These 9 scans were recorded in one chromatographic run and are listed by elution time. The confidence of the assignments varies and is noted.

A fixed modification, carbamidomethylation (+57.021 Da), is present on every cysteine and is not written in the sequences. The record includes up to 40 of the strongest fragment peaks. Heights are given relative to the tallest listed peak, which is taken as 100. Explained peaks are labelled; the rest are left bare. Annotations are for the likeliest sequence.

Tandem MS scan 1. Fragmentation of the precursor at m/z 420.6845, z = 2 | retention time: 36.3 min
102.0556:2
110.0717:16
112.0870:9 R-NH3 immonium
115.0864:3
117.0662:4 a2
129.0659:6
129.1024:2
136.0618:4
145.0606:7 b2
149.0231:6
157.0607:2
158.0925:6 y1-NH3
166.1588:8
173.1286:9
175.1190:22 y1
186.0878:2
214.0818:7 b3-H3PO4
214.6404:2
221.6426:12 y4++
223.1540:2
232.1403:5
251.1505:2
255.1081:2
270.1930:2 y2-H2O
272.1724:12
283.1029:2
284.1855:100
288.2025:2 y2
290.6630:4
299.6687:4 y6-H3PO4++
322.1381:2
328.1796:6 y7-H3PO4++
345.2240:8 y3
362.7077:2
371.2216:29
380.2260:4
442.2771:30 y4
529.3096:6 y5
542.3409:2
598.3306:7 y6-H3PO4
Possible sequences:
* SGS[+79.9663]SPGLR (good)
Precursor error: +0.7 ppm
Taxon: Homo sapiens

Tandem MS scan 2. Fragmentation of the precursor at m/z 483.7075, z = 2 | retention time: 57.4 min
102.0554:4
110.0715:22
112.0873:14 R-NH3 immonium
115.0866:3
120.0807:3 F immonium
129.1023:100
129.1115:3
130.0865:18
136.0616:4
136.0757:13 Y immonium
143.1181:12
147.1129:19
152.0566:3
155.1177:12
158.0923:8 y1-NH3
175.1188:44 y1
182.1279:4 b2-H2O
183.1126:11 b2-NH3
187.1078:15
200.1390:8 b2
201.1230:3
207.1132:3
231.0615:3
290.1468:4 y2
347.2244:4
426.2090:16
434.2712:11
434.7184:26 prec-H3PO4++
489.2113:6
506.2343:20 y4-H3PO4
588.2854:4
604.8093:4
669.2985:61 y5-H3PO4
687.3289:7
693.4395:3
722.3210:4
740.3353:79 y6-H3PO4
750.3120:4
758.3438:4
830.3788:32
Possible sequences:
* KAYS[+79.9663]FDR (good)
Precursor error: -0.4 ppm
Taxon: Homo sapiens

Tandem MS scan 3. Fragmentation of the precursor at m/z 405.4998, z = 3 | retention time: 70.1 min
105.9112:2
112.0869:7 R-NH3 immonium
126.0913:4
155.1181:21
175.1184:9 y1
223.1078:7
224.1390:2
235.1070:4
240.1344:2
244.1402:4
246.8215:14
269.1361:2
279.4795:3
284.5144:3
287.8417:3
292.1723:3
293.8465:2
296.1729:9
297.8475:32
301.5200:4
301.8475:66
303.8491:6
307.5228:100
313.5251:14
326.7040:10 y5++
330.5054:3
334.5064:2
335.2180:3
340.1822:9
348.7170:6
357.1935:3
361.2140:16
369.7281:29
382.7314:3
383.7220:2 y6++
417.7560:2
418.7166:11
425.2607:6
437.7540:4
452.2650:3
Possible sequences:
* NS[+79.9663]S[+79.9663]NLARHR (good)
Precursor error: +1.7 ppm
Taxon: Homo sapiens

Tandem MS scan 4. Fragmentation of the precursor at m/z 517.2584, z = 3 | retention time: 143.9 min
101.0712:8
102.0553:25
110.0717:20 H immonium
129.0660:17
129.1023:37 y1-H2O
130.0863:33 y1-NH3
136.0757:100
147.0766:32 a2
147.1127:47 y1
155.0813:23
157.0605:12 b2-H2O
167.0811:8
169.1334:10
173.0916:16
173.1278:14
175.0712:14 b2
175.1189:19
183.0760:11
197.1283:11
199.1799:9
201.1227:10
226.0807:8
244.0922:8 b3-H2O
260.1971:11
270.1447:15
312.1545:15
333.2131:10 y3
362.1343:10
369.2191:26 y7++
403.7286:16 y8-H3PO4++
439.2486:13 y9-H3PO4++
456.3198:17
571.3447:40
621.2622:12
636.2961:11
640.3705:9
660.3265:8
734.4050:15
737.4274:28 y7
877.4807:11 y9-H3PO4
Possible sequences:
* SSSSLLAS[+79.9663]PGHISVK (firm)
Precursor error: -1.0 ppm
Taxon: Homo sapiens

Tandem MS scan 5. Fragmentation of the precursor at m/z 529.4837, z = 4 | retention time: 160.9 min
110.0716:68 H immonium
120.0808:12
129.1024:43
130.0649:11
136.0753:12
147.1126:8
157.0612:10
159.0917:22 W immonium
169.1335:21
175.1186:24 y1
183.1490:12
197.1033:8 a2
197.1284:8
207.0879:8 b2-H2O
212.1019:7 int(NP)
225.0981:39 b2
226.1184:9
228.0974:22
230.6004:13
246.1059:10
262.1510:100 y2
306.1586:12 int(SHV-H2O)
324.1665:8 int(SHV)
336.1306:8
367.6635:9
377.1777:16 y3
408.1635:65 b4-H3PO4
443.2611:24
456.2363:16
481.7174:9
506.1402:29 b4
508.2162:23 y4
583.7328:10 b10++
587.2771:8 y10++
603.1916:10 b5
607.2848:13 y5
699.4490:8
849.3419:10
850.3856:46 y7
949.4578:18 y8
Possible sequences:
* HSS[+79.9663]NPPLESHVGWVMDSR (good)
* HS[+79.9663]SNPPLESHVGWVMDSR (speculative)
Precursor error: +0.8 ppm
Taxon: Homo sapiens

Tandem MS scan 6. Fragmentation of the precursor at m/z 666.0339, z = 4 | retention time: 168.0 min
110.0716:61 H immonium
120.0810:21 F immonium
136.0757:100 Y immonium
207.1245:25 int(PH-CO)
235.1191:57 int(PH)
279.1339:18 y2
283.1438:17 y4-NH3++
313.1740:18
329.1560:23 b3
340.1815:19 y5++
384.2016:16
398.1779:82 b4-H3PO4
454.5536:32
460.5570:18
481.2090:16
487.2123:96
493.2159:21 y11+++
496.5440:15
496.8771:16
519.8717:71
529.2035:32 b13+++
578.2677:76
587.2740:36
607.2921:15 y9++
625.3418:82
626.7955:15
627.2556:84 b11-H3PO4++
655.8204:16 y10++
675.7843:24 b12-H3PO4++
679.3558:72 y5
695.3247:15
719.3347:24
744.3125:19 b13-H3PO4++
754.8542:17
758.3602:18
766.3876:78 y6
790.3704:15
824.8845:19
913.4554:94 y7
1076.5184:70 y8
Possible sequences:
* GRDS[+79.9663]PYQSRGS[+79.9663]PHYFSPFRPY (tentative)
* GRDS[+79.9663]PYQS[+79.9663]RGSPHYFSPFRPY (speculative)
* GRDS[+79.9663]PY[+79.9663]QSRGSPHYFSPFRPY (speculative)
Taxon: Homo sapiens

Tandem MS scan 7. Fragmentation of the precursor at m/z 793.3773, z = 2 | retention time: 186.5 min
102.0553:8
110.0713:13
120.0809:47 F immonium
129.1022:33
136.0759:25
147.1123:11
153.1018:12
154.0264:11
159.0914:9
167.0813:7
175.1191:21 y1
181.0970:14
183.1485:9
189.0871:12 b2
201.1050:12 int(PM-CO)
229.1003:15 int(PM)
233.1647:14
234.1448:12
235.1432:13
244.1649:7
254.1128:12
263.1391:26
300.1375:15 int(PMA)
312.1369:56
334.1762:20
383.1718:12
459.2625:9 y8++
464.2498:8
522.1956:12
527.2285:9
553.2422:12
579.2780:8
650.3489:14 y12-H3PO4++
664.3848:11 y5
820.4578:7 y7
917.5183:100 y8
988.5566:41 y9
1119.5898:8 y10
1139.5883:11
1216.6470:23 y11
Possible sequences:
* STT[+79.9663]PMAPGVFLTQR (firm)
Precursor error: +1.8 ppm
Taxon: Homo sapiens

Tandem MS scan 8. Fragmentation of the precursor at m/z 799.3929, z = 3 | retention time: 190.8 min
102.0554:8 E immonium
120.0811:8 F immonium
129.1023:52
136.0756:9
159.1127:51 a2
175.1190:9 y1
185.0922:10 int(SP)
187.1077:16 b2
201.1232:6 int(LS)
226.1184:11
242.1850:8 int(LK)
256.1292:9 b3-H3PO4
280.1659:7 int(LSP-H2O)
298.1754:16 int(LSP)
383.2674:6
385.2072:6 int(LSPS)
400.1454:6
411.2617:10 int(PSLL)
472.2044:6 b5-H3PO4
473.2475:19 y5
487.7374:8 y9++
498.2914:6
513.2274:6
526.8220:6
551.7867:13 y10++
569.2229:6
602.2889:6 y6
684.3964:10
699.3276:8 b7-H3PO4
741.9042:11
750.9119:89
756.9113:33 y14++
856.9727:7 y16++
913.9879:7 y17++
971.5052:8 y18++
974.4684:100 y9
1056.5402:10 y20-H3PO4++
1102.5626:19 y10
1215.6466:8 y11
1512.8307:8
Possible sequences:
* SVS[+79.9663]TDNLSPSLLKPFQEGPSGR (fair)
* SVST[+79.9663]DNLSPSLLKPFQEGPSGR (speculative)
Taxon: Homo sapiens

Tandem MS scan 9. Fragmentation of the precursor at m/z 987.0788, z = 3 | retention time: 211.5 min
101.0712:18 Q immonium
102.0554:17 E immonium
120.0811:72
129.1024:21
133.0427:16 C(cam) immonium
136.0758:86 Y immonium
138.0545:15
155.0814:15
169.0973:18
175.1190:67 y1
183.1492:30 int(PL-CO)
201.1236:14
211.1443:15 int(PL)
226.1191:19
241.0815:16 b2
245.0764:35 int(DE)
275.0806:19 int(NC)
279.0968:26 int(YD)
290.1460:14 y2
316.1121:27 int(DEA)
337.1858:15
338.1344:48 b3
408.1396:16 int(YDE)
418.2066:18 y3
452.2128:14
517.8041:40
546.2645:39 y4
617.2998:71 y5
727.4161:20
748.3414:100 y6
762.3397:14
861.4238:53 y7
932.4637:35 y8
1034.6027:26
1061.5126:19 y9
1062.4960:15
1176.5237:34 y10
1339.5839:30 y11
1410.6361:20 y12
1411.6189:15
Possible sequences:
* [-17.0265]-QEPLGSDS[+79.9663]EGVNCLAYDEAIMAQQDR (tentative)
* [-17.0265]-QEPLGS[+79.9663]DSEGVNCLAYDEAIMAQQDR (tentative)
Taxon: Homo sapiens

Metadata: The sample under study is from Homo sapiens. Sample conditions: health: multiple myeloma; strain: AMO-1; extract: phosphopeptide enrichment (Fe3+-IMAC). The protease used was trypsin. MS2 spectra: HCD, acquired on Q Exactive Plus.